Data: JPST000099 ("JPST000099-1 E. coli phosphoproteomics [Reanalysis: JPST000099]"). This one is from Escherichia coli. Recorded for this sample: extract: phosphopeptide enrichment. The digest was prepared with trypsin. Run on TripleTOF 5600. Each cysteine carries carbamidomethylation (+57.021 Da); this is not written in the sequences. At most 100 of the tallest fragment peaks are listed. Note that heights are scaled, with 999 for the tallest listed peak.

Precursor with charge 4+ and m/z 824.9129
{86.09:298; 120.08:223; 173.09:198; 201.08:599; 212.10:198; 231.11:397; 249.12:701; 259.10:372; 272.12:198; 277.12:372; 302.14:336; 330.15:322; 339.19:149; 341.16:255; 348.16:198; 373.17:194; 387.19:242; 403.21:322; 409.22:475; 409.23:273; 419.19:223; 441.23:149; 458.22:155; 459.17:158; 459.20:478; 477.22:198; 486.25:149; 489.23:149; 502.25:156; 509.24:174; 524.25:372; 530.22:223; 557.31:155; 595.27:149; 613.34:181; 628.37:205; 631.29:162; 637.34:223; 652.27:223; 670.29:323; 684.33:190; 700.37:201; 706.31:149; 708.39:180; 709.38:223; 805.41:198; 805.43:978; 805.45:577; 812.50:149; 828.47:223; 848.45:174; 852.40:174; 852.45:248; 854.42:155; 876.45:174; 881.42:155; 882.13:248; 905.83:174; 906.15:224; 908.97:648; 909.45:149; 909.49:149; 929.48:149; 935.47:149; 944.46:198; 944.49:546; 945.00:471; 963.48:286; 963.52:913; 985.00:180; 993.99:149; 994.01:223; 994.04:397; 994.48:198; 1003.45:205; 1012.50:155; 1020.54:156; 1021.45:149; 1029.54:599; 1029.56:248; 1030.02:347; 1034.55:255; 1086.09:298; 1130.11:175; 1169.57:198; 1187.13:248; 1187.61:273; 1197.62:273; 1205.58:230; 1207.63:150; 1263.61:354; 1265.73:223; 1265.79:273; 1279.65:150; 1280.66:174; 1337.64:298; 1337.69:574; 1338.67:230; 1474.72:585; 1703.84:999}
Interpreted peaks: no ion series assigned
Hits: not identified
Precursor neutral mass: 3295.622 Da